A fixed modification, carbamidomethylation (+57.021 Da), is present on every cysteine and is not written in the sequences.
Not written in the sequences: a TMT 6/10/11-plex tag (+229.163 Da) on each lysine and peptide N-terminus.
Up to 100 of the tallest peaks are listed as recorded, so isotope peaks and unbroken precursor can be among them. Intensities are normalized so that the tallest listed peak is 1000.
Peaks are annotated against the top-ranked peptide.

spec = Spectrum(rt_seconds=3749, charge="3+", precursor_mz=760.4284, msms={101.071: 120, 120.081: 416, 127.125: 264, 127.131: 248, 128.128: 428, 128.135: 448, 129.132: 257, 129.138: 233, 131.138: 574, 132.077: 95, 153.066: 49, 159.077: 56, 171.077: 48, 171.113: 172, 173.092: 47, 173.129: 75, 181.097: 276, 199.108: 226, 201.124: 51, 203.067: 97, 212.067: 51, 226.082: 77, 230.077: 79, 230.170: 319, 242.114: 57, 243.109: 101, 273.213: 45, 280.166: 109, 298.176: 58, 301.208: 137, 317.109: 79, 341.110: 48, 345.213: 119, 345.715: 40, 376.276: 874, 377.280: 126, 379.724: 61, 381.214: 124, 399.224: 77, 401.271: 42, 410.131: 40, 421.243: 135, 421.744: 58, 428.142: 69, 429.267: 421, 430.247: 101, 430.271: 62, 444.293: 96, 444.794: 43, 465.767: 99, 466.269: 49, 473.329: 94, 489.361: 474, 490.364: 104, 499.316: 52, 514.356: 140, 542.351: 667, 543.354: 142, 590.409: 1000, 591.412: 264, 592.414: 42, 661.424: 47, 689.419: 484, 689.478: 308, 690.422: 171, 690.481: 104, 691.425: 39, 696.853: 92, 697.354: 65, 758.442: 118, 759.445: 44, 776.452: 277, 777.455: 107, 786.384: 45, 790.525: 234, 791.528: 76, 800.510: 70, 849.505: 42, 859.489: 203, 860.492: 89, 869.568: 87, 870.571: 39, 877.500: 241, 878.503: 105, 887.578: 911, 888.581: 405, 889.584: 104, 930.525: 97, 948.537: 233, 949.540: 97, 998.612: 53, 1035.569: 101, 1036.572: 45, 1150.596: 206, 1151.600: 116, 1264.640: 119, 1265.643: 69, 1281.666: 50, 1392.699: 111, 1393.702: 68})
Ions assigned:
y1	376.28
y2	489.36
y3	590.41
y4	689.48
y5	790.53
y6	887.58
y6(2+)	444.29
b1	301.21
b2	429.27
b3	542.35
b4	689.42
b5	776.45
b6	877.50
b7	948.54
b8	1035.57
b9	1150.60
b10	1264.64
b11	1392.70
y6-H2O	869.57
y7-NH3	998.61
y7-H2O(2+)	499.32
b5-H2O	758.44
b6-H2O	859.49
b7-H2O	930.53
a1	273.21
a2	401.27
a3	514.36
a4	661.42
a6	849.51
internal AS	159.08
internal PT-CO	171.11
internal TA	173.09
internal TV-CO	173.13
internal PT-H2O	181.10
internal PT	199.11
internal TV	201.12
internal SD	203.07
internal DN	230.08
internal NQ	243.11
internal PTV-H2O	280.17
internal PTV	298.18
internal SDN	317.11
internal PTVT	399.22
imm. Q	101.07
imm. F	120.08
whole tag	230.17
reporter ion	127.13
reporter ion	127.13
reporter ion	128.13
reporter ion	128.14
reporter ion	129.13
reporter ion	129.14
reporter ion	131.14
y1 iso1	377.28
b2 iso1	430.27
y6(2+) iso1	444.79
y2 iso1	490.36
b3 iso1	543.35
y3 iso1	591.41
y3 iso2	592.41
b4 iso1	690.42
y4 iso1	690.48
b4 iso2	691.43
b5-H2O iso1	759.45
b5 iso1	777.46
y5 iso1	791.53
b6-H2O iso1	860.49
y6-H2O iso1	870.57
b6 iso1	878.50
y6 iso1	888.58
y6 iso2	889.58
b7 iso1	949.54
b8 iso1	1036.57
b9 iso1	1151.60
b10 iso1	1265.64
b11 iso1	1393.70
Best match: AQIFSTASDNQPTVTIK [high]
Modified residues: only the fixed ones; Elemental formula: C95[13C]8H169N23[15N]2O32; Theoretical neutral mass: 2278.2575 Da; Precursor mass error: +2.6 ppm; Share of listed intensity explained: 90%; Backbone bonds with an ion: 16 of 16; Source protein: 78 kDa glucose-regulated protein (HSPA5, A0A669B6L1); Residues: 477-493; Taxon: Oreochromis niloticus; Residues whose order the peaks leave open: none

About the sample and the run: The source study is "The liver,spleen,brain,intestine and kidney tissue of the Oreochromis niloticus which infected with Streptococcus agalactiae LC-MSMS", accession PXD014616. The sample was sourced from Oreochromis niloticus niloticus. Sample conditions: fraction: 5. Protein digestion was performed with trypsin. Acquisition: HCD on Q Exactive.